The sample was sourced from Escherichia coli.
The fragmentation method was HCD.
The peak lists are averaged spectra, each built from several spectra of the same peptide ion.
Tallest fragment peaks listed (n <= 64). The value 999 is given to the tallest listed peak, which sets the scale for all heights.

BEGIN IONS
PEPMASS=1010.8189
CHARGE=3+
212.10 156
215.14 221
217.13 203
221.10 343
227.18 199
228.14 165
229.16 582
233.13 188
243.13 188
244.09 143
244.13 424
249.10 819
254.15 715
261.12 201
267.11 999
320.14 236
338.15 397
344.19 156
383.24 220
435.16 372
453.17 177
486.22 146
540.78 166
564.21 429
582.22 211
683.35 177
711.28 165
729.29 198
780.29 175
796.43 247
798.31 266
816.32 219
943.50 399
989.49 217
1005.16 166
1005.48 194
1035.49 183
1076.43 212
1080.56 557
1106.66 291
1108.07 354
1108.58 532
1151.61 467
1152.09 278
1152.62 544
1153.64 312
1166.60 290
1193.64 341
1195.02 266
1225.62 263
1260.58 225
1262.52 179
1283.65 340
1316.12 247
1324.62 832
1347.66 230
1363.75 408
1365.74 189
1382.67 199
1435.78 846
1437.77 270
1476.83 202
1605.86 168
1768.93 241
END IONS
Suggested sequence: EHADEFSPYWYELGLLHFLNGEHVK (confidence 0.99)
Mods: none
Monoisotopic mass: 3029.4348 Da
Matched intensity: 65%
Backbone bonds with an ion: 17 of 24
Order not fixed by the main ion series: E1-H2, P8-Y9, G14-L15, N20-E22, H23-K25
Annotation: 267.11 = b2, 1324.62 = b22^2, 249.10 = b2-18, 229.16 = y2-17, 1080.56 = y9, 1108.58 = y18^2 isotope, 1151.61 = y19^2, 564.21 = b5-18, 1363.75 = y12, 943.50 = y8, 338.15 = b3, 435.16 = b4-18, 1108.07 = y18^2, 1193.64 = y10, 798.31 = b7-18, 796.43 = y7, 1316.12 = b22-17^2, 1768.93 = y15, 320.14 = b3-18, 215.14 = int(EL-28), 383.24 = y3, 816.32 = b7, 1076.43 = b9, 582.22 = b5, 1476.83 = y13, 261.12 = int(PY), 1382.67 = y23^2, 227.18 = int(LL), 729.29 = b6, 1005.48 = p-17^3 isotope, 233.13 = int(PY-28), 243.13 = int(EL), 1035.49 = b17-18^2, 1262.52 = b10, 453.17 = b4, 683.35 = y6, 1605.86 = y14, 540.78 = y9^2, 1005.16 = p-17^3, 228.14 = int(LN), 711.28 = b6-18